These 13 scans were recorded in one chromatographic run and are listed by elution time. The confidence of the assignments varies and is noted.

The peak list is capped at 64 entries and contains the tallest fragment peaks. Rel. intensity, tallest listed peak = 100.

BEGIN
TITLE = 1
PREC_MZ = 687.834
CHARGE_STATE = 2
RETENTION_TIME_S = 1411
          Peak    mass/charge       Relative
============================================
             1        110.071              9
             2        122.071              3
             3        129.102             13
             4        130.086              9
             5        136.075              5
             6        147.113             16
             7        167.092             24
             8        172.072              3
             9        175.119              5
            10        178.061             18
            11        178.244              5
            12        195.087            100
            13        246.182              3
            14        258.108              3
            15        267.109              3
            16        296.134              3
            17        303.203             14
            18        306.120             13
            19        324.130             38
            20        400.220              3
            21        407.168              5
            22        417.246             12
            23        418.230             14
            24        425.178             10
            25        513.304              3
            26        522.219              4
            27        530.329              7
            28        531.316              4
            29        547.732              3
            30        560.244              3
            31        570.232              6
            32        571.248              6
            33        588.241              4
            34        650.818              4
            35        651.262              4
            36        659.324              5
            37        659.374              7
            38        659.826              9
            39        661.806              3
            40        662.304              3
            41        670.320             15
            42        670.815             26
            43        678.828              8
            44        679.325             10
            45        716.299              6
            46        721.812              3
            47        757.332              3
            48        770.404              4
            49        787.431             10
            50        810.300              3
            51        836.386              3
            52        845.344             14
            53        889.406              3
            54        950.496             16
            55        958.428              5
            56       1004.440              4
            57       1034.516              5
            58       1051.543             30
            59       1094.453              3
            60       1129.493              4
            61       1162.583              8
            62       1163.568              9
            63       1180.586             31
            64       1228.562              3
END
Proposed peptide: GHETYQEINGVK [confident]
Elemental formula: C59H91N17O21
Monoisotopic mass: 1373.6575 Da
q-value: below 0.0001
Protein match: UDP-N-acetylmuramoyl-L-alanyl-D-glutamate--2,6-diaminopimelate ligase (murE, A0A2A6EFE5)
Location: 459-470
Fragment matches: 110.07 = immonium H, 129.10 = y1-H2O, 130.09 = y1-NH3, 136.08 = immonium Y, 147.11 = y1, 167.09 = a2, 172.07 = int NG, 195.09 = b2, 246.18 = y2, 258.11 = int QE, 267.11 = int HE, 296.13 = a3, 303.20 = y3, 306.12 = b3-H2O, 324.13 = b3, 400.22 = y4-NH3, 407.17 = b4-H2O, 417.25 = y4, 425.18 = b4, 513.30 = y5-NH3, 522.22 = int ETYQ, 530.33 = y5, 560.24 = a5, 570.23 = b5-H2O, 588.24 = b5, 650.82 = y11-NH3^2+, 659.32 = y11^2+, 659.37 = y6, 678.83 = prec-H2O^2+, 679.33 = prec-NH3^2+, 716.30 = b6, 770.40 = y7-NH3, 787.43 = y7, 845.34 = b7, 950.50 = y8, 958.43 = b8, 1034.52 = y9-NH3, 1051.54 = y9, 1129.49 = b10, 1162.58 = y10-H2O, 1163.57 = y10-NH3, 1180.59 = y10, 1228.56 = b11

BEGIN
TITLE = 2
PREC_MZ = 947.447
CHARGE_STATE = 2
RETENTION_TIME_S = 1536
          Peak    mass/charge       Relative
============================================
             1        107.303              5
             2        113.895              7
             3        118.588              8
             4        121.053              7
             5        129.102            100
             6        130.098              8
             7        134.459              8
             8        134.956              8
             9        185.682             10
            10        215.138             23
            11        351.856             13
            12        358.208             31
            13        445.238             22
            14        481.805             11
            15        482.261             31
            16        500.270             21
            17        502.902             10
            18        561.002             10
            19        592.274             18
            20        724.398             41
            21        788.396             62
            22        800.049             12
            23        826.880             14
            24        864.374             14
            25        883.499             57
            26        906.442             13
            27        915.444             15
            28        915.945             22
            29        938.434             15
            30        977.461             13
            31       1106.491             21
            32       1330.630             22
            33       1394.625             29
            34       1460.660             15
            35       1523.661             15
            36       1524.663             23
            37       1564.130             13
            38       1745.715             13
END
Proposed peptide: ELKEGEEYQPVM[+15.9949]SPNK [fairly confident]
Elemental formula: C81H128N20O30S
Monoisotopic mass: 1892.8826 Da
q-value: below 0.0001
Fragment matches: 129.10 = y1-H2O, 215.14 = a2, 358.21 = y3, 445.24 = y4, 482.26 = b4-H2O, 500.27 = b4, 592.27 = y5, 724.40 = y7-CH4SO, 788.40 = y7, 915.44 = prec-CH4SO^2+, 915.95 = prec-CH4SO^2+ 13C, 938.43 = prec-H2O^2+, 1106.49 = b9, 1330.63 = y12-CH4SO, 1394.63 = y12, 1523.66 = y13, 1524.66 = y13 13C

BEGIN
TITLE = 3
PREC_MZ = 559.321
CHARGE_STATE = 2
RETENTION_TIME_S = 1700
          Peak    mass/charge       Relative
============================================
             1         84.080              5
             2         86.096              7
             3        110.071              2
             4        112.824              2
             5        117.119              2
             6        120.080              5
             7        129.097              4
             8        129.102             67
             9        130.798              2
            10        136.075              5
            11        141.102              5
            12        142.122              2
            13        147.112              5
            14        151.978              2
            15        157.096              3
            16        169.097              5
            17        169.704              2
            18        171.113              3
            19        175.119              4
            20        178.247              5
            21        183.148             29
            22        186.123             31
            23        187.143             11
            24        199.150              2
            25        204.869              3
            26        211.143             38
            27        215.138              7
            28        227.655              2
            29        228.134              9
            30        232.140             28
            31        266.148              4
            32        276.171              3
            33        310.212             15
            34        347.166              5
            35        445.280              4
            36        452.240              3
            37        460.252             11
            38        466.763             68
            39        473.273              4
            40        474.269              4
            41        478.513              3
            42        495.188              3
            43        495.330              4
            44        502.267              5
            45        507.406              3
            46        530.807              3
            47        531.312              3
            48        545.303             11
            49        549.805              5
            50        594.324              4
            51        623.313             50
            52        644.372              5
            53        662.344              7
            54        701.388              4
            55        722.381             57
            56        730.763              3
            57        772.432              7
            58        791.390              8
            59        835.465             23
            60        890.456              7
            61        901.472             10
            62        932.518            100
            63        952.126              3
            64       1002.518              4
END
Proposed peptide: GKPLVYLDGR [confident]
Elemental formula: C51H84N14O14
Monoisotopic mass: 1116.6291 Da
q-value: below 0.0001
Fragment matches: 84.08 = immonium K-NH3, 86.10 = immonium L/I, 136.08 = immonium Y, 169.10 = b2-NH3, 175.12 = y1, 183.15 = int PL-CO, 186.12 = b2, 211.14 = int PL, 232.14 = y2, 266.15 = b3-NH3, 310.21 = int PLV, 347.17 = y3, 460.25 = y4, 466.76 = y8^2+, 473.27 = int PLVY, 495.33 = b5, 530.81 = y9^2+, 531.31 = y9^2+ 13C, 623.31 = y5, 701.39 = int PLVYLD, 722.38 = y6, 835.47 = y7, 932.52 = y8

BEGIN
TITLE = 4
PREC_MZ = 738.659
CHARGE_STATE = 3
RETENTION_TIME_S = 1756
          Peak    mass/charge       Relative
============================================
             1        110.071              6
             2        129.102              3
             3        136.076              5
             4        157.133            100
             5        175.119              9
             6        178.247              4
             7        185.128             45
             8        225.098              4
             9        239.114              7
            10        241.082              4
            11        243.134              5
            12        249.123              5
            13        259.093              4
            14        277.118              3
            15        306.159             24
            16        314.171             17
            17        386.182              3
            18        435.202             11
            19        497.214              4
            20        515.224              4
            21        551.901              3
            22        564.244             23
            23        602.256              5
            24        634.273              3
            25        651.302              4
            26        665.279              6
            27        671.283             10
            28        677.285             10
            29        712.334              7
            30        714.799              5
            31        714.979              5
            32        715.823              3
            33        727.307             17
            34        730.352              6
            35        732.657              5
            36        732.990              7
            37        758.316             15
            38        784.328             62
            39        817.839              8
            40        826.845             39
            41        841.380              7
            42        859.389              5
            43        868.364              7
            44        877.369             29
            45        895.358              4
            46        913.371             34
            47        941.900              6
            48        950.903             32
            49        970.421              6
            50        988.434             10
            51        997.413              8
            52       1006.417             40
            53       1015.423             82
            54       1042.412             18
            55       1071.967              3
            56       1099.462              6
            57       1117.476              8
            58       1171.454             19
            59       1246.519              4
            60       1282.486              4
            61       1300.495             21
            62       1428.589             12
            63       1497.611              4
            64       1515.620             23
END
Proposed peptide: AIEFTHSKEEEEGYEEMR [confident]
Elemental formula: C94H140N24O36S
Monoisotopic mass: 2212.9583 Da
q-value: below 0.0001
Fragment matches: 110.07 = immonium H, 136.08 = immonium Y, 157.13 = a2, 175.12 = y1, 185.13 = b2, 225.10 = int HS, 239.11 = int TH, 241.08 = int EE-H2O, 243.13 = int IE, 249.12 = int FT, 259.09 = int EE, 277.12 = int EF, 306.16 = y2, 314.17 = b3, 386.18 = int FTH, 435.20 = y3, 515.22 = int EFTH, 564.24 = y4, 634.27 = y15^3+, 651.30 = b11^2+, 677.29 = y16^3+, 714.80 = y11^2+, 714.98 = y17^3+, 715.82 = b12^2+, 727.31 = y5, 732.66 = prec-H2O^3+, 732.99 = prec-NH3^3+, 758.32 = y12^2+, 784.33 = y6, 817.84 = y13-H2O^2+, 826.85 = y13^2+, 868.36 = y14-H2O^2+, 877.37 = y14^2+, 895.36 = y7-H2O, 913.37 = y7, 941.90 = y15-H2O^2+, 950.90 = y15^2+, 1006.42 = y16-H2O^2+, 1015.42 = y16^2+, 1042.41 = y8, 1071.97 = y17^2+, 1171.45 = y9, 1282.49 = y10-H2O, 1300.50 = y10, 1428.59 = y11, 1497.61 = y12-H2O, 1515.62 = y12

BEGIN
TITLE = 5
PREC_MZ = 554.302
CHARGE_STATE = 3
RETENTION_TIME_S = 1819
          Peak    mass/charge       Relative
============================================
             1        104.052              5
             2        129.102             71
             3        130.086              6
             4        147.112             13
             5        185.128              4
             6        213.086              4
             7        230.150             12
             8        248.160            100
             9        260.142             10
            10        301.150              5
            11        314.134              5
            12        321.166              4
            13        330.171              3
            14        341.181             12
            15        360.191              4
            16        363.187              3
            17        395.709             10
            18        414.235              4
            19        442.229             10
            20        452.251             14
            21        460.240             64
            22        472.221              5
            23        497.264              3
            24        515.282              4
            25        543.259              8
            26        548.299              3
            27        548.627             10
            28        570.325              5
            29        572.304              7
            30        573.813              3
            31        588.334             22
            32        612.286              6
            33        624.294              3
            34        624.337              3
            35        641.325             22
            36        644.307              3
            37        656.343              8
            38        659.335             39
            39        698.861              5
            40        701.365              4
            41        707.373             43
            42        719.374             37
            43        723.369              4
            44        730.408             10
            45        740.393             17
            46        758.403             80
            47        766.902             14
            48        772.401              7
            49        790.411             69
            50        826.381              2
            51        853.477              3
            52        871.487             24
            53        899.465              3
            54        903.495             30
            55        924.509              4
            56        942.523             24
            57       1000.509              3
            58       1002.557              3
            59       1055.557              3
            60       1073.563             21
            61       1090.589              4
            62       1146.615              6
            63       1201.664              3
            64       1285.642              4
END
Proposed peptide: KGDLTGSVLAMKPDTK [confident]
Elemental formula: C71H125N19O24S
Monoisotopic mass: 1659.8866 Da
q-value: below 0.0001
Fragment matches: 104.05 = immonium M, 129.10 = y1-H2O, 130.09 = y1-NH3, 147.11 = y1, 185.13 = int LA, 213.09 = int PD, 230.15 = y2-H2O, 248.16 = y2, 260.14 = int MK, 301.15 = b3, 314.13 = int PDT, 321.17 = b7-H2O^2+, 330.17 = b7^2+, 341.18 = int KPD, 360.19 = y6^2+, 363.19 = y3, 395.71 = y7^2+, 414.24 = b4, 442.23 = y4-H2O, 452.25 = y8^2+, 460.24 = y4, 472.22 = int MKPD, 515.28 = b5, 548.30 = prec-H2O^3+, 548.63 = prec-NH3^3+, 570.33 = y5-H2O, 572.30 = b6, 573.81 = y11^2+, 588.33 = y5, 624.34 = y12^2+, 641.33 = b7-H2O, 659.34 = b7, 698.86 = b14-NH3^2+, 701.37 = y6-H2O, 707.37 = b14^2+, 719.37 = y6, 730.41 = a8, 740.39 = b8-H2O, 758.40 = b8, 766.90 = y15^2+, 772.40 = y7-H2O, 790.41 = y7, 853.48 = b9-H2O, 871.49 = b9, 903.50 = y8, 924.51 = b10-H2O, 942.52 = b10, 1002.56 = y9, 1055.56 = b11-H2O, 1073.56 = b11, 1146.62 = y11, 1201.66 = b12

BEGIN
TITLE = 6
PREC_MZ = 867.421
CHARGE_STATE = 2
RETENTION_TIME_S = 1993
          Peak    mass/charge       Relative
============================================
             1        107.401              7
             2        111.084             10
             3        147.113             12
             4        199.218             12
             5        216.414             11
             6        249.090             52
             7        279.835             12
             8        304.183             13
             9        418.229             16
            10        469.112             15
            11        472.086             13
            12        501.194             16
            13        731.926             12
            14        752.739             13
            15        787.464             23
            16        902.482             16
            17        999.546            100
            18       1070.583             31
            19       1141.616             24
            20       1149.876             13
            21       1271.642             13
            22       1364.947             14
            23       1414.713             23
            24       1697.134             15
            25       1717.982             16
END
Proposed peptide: M[+15.9949]TAGSEAAPDVNNSLIK [confident]
Elemental formula: C71H120N20O28S
Monoisotopic mass: 1732.8302 Da
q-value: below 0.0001
Fragment matches: 147.11 = y1, 249.09 = b2, 787.46 = y7, 902.48 = y8, 999.55 = y9, 1070.58 = y10, 1141.62 = y11, 1414.71 = y14

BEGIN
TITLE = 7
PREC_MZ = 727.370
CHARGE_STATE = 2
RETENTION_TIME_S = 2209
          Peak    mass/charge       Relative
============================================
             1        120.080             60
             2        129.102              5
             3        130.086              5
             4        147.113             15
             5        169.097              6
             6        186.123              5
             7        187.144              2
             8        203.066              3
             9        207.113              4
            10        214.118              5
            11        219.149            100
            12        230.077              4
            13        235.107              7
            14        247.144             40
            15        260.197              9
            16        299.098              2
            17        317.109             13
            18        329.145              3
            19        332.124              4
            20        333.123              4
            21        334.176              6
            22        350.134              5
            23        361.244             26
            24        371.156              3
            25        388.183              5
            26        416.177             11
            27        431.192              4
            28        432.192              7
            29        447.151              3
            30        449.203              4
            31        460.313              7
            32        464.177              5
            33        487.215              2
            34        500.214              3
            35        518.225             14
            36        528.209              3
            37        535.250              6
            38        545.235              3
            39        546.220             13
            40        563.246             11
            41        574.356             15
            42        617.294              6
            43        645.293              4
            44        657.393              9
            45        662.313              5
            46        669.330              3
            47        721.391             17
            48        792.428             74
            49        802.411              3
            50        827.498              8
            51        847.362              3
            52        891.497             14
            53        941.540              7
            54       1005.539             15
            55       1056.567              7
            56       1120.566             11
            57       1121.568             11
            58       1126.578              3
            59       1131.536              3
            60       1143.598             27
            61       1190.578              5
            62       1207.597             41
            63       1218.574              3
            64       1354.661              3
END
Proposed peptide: VFSDNVAM[+15.9949]NVTLK [confident]
Elemental formula: C63H104N16O21S
Monoisotopic mass: 1452.7283 Da
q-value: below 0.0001
Fragment matches: 120.08 = immonium F, 129.10 = y1-H2O, 130.09 = y1-NH3, 147.11 = y1, 186.12 = int NV-CO, 203.07 = int SD, 207.11 = int FS-CO, 214.12 = int NV, 219.15 = a2, 230.08 = int DN, 235.11 = int FS, 247.14 = b2, 260.20 = y2, 299.10 = int SDN-H2O, 317.11 = int SDN, 329.15 = int DNV, 332.12 = int FSD-H2O, 333.12 = int AM[+15.9949]N, 334.18 = b3, 350.13 = int FSD, 361.24 = y3, 416.18 = int SDNV, 431.19 = b4-H2O, 432.19 = int NVAM[+15.9949], 449.20 = b4, 460.31 = y4, 464.18 = int FSDN, 535.25 = a5, 545.24 = b5-H2O, 546.22 = b5-NH3, 563.25 = b5, 574.36 = y5, 645.29 = b6-NH3, 657.39 = y6-CH4SO, 662.31 = b6, 669.33 = y12-NH3^2+, 721.39 = y6, 792.43 = y7, 827.50 = y8-CH4SO, 891.50 = y8, 941.54 = y9-CH4SO, 1005.54 = y9, 1056.57 = y10-CH4SO, 1120.57 = y10, 1121.57 = y10 13C, 1143.60 = y11-CH4SO, 1190.58 = y11-NH3, 1207.60 = y11, 1354.66 = y12

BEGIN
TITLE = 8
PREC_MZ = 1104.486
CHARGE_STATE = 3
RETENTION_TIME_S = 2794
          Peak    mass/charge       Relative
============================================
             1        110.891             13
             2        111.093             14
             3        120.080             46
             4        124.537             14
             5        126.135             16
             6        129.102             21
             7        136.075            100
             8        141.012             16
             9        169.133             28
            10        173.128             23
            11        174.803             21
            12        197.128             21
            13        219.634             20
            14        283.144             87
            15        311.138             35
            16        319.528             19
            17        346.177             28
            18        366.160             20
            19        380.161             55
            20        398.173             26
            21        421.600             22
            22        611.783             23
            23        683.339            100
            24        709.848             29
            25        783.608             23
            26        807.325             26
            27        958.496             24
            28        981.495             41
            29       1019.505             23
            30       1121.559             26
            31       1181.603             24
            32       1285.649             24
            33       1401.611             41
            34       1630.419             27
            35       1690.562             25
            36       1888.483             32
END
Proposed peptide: FYSIYNATMDKDNADDYYYFKPEFYK [tentative]
Fragment matches: 120.08 = immonium F, 129.10 = y1-H2O, 136.08 = immonium Y, 283.14 = a2, 311.14 = b2, 380.16 = b3-H2O, 398.17 = b3, 683.34 = y5, 958.50 = y7, 1121.56 = y8

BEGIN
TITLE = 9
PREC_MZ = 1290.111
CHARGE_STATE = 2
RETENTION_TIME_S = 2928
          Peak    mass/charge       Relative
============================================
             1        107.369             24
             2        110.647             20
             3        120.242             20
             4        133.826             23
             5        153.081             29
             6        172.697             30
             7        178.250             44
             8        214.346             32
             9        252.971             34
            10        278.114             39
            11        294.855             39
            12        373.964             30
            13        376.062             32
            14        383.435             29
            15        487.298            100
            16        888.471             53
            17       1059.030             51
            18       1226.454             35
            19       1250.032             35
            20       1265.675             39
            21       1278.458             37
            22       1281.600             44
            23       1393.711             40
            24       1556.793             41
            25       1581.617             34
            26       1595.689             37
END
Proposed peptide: GEYNPSFLDYQTYLSWQPSKR [fairly confident]
Elemental formula: C119H167N29O36
Monoisotopic mass: 2578.2129 Da
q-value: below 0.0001
Fragment matches: 487.30 = y4, 888.47 = y7, 1265.68 = y10, 1281.60 = prec-NH3^2+, 1393.71 = y11, 1556.79 = y12

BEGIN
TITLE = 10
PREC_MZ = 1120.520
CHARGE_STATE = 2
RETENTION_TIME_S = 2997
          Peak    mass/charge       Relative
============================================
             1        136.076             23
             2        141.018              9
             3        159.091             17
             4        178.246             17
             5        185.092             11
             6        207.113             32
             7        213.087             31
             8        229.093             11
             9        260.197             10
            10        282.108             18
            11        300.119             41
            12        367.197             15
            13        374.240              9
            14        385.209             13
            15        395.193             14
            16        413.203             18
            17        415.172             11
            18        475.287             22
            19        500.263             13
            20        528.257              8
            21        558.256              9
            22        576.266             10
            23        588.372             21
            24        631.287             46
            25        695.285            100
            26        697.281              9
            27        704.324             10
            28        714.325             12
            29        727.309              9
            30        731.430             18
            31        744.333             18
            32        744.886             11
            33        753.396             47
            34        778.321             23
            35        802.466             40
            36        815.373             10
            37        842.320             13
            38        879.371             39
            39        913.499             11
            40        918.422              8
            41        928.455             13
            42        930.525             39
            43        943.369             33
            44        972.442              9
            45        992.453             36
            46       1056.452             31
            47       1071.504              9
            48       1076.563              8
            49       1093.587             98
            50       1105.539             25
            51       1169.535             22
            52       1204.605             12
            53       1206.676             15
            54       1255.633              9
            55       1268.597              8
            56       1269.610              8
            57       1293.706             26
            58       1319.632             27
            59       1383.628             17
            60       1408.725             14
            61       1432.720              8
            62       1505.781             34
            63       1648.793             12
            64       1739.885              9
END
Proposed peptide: INGGWTDIDVIITM[+15.9949]PSC[+57.0215]M[+15.9949]GK [fairly confident]
Elemental formula: C95H154N24O32S3
Monoisotopic mass: 2239.0323 Da
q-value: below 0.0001
Protein match: Large ribosomal subunit protein uL1 (rplA, A0A0H5B650)
Location: 104-123
Fragment matches: 159.09 = immonium W, 229.09 = int NGG, 415.17 = int NGGW, 500.26 = a5, 528.26 = b5, 576.27 = y10-H2O^2+, 631.29 = y6-CH4SO, 695.29 = y6, 727.31 = b7-NH3, 744.33 = b7, 778.32 = y7-CH4SO, 842.32 = y7, 879.37 = y8-CH4SO, 943.37 = y8, 972.44 = b9, 992.45 = y9-CH4SO, 1056.45 = y9, 1071.50 = b10, 1105.54 = y10-CH4SO, 1169.54 = y10, 1204.61 = y11-CH4SO, 1268.60 = y11, 1269.61 = y11 13C, 1319.63 = y12-CH4SO, 1383.63 = y12, 1432.72 = y13-CH4SO, 1648.79 = y15-CH4SO

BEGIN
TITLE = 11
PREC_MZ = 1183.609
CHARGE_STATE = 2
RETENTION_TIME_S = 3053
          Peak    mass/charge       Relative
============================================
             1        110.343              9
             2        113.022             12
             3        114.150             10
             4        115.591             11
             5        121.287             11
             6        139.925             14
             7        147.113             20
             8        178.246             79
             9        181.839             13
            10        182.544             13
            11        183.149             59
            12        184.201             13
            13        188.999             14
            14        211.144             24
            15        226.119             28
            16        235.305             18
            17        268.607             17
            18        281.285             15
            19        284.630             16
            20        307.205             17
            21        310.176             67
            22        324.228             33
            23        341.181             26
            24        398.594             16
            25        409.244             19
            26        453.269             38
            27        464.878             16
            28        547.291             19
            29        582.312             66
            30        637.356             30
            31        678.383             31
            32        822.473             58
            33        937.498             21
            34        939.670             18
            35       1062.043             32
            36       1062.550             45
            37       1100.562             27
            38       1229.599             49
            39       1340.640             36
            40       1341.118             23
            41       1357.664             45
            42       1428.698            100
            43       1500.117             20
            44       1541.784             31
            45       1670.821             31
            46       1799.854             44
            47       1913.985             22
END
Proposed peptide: ATAPILEEIAQEYDGKIDVYK [confident]
Elemental formula: C107H168N24O36
Monoisotopic mass: 2365.2053 Da
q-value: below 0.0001
Protein match: Thioredoxin (trxA, A0A2G8I7N2)
Location: 89-109
Fragment matches: 147.11 = y1, 183.15 = int PI-CO, 211.14 = int PI, 226.12 = b3-H2O, 310.18 = y2, 324.23 = int PIL, 341.18 = b4, 409.24 = y3, 453.27 = int PILE, 582.31 = int PILEE, 637.36 = y5, 678.38 = b7-H2O, 822.47 = y7, 937.50 = y8, 1062.04 = y18^2+, 1062.55 = y18^2+ 13C, 1100.56 = y9, 1229.60 = y10, 1340.64 = y11-NH3, 1357.66 = y11, 1428.70 = y12, 1541.78 = y13, 1670.82 = y14, 1799.85 = y15

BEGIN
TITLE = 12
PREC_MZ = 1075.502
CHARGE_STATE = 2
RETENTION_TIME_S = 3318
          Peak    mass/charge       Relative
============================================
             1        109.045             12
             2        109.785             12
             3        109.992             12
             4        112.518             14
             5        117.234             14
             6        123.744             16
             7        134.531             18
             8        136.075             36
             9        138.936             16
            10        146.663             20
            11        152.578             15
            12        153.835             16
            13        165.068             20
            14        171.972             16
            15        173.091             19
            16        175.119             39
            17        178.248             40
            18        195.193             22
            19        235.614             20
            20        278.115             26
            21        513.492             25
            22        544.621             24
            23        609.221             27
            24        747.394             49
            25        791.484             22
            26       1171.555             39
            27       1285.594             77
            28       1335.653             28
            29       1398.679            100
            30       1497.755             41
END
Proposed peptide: YNGNGFVLNSM[+15.9949]TSWQFLR [fairly confident]
Elemental formula: C97H140N26O28S
Monoisotopic mass: 2149.0051 Da
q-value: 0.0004
Fragment matches: 136.08 = immonium Y, 175.12 = y1, 278.12 = b2, 1171.56 = y9, 1285.59 = y10, 1398.68 = y11, 1497.76 = y12

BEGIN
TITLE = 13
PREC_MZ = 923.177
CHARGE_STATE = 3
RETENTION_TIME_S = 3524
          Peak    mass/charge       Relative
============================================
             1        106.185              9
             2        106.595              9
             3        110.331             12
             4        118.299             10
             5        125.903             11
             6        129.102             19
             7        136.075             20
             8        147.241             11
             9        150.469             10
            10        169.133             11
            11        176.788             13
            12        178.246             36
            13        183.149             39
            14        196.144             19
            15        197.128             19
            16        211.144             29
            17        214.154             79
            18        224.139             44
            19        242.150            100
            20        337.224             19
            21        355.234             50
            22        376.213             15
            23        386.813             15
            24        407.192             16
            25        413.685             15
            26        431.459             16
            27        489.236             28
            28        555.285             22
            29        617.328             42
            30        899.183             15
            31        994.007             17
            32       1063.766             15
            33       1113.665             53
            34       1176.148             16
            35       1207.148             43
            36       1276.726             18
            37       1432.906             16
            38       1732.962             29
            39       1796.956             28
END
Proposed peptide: QLIPIYDKPM[+15.9949]IYYPISALMLAGIK [doubtful]; or QLIPIYDKPM[+15.9949]IYYPISALMIAGIK [doubtful]
The I/L forms fit the peaks equally well.
Fragment matches, taking the likeliest candidate: 129.10 = y1-H2O, 136.08 = immonium Y, 183.15 = int IP-CO, 211.14 = int IP, 214.15 = a2, 224.14 = b2-H2O, 242.15 = b2, 337.22 = b3-H2O, 355.23 = b3, 407.19 = int YDK, 489.24 = int PIYD, 617.33 = int PIYDK, 1113.67 = y11, 1207.15 = y21^2+, 1276.73 = y12, 1732.96 = y16-CH4SO, 1796.96 = y16

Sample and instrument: Organism(s): Prevotella intermedia ATCC 25611 = DSM 20706. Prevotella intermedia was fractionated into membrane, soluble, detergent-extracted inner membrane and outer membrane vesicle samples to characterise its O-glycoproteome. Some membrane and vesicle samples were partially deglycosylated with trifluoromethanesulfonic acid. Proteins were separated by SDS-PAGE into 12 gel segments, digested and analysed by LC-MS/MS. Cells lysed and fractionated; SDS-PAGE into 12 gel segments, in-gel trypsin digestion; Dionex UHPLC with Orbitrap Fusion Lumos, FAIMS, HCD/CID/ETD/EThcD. Sample conditions: strain: ATCC 25611. Protein digestion was performed with trypsin. The instrument was Orbitrap Fusion Lumos.